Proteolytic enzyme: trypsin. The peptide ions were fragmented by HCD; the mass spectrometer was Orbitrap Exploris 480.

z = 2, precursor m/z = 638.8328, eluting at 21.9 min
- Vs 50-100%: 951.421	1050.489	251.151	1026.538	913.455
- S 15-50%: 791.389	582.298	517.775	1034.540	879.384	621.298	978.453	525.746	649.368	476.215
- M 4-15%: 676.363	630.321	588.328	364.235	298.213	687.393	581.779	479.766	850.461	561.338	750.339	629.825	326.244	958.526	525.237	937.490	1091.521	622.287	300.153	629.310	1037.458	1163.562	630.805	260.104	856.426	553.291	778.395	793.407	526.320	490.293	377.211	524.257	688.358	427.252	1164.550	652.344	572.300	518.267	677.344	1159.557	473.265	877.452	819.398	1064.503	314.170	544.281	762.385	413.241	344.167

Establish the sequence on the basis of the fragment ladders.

In neutral form, the 2+ precursor at m/z 638.8328 has a mass of 1275.651 Da.

Series: y; read from: C-terminus; start: water plus a proton (19.018):
y 377.211: +358.193 = a gap, not read here
y 490.293: +113.082 = L/I
y 561.338: +71.045 = A
y 676.363: +115.025 = D
y 791.389: +115.026 = D
y 951.421: +160.032 = C(+57.02)
y 1050.489: +99.068 = V
y 1163.562: +113.073 = L/I
Beyond the last y ion, up to the whole peptide (MH+): 113.10 = L/I

These singly charged ions give only part of the sequence: LLVC(cam)DDAL<358.193>. L stands for leucine or isoleucine, which have the same mass.

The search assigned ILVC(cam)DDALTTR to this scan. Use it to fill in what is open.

TTR weighs 358.196, for the gap of 358.193.
Calculated mass 1275.649 Da; observed 1275.651 Da.

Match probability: 99%
Interpreted peaks: {"y3": 377.211, "y4": 490.293, "y5": 561.338, "y6": 676.363, "y7": 791.389, "y8": 951.421, "y8++": 476.215, "y9": 1050.489, "y9++": 525.746, "y10": 1163.562, "y10++": 582.298, "b3": 326.244, "y4-NH3": 473.265, "prec-H2O++": 629.825, "prec-NH3++": 630.321, "internal DAL": 300.153}